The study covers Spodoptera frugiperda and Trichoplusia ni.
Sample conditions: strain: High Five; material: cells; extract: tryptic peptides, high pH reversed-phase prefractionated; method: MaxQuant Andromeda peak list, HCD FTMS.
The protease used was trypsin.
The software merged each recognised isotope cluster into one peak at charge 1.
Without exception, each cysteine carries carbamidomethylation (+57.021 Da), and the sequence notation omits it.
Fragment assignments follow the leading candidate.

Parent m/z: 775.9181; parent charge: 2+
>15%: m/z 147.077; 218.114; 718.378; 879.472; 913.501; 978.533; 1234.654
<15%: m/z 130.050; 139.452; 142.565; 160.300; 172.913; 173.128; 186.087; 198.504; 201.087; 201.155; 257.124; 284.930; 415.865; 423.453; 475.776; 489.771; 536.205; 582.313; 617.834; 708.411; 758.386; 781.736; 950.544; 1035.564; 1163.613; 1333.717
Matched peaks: y1-NH3 (130.050), y1 (147.077), a2 (173.128), internal GQ (186.087), y2-NH3 (201.087), y2 (218.114), internal GQA (257.124), b11++ (489.771), b13++ (582.313), b14++ (617.834), b7 (708.411), b10 (879.472), a11 (950.544), b11 (978.533), b12 (1035.564), b13 (1163.613), b14 (1234.654), b15 (1333.717)
Top candidate: SLLVHSAGGGVGQAVAQ, 0.99
Modified residues: none; Theoretical neutral mass: 1549.8213 Da; Error: +0.3 ppm; Bonds covered: 8 of 16; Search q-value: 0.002; Measured neutral mass: 1549.822 Da; Cleavage: one end was not made by the enzyme